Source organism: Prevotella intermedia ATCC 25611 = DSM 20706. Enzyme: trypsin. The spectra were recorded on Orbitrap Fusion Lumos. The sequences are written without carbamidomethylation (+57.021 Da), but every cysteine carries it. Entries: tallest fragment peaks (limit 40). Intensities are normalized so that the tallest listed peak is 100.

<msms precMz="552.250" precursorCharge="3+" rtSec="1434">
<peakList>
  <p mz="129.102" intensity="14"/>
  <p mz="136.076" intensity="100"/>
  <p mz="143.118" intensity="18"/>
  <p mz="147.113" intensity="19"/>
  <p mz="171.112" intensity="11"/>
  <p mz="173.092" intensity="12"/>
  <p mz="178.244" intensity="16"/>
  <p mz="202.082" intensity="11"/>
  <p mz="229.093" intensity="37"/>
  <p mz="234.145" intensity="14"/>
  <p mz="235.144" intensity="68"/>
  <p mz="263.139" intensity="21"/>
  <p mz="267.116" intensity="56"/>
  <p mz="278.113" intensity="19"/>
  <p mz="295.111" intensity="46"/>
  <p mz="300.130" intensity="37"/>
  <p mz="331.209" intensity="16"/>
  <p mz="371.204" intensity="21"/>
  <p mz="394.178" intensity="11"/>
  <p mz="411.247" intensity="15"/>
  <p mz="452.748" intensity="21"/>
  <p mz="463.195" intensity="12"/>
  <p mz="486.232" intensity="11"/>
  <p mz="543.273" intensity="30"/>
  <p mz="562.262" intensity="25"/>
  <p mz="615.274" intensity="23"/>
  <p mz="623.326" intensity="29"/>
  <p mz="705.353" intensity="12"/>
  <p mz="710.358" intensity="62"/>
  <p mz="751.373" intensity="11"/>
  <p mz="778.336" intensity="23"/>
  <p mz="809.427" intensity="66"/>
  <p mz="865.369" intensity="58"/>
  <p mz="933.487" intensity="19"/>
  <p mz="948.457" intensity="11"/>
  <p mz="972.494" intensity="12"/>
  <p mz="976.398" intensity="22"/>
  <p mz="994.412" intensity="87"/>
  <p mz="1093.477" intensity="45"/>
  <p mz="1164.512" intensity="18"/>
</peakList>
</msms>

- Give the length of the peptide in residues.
  14 amino acid residues.

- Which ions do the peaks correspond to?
  y1: 147.113
y2: 234.145
y3: 371.204
y4: 486.232
y5: 615.274
y6: 778.336
y7: 865.369
y8: 994.412
y9: 1093.477
y10: 1164.512
b2: 263.139
b5: 562.262
y1-H2O: 129.102
y8-H2O: 976.398
a2: 235.144
int. AV-CO: 143.118
int. AV: 171.112
int. NN: 229.093
int. YN: 278.113
int. NNA: 300.130
int. YNNA: 463.195
immonium Y: 136.076

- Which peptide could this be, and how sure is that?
  1. VYNNAVESYEDHSK - 0.99
Probable second peptide in the scan: MYVSPDHVR/2 at m/z 552.27, with b2 295.111, b3 394.178, y3 411.247, y5 623.326, y6 710.358, y7 809.427, y8 972.494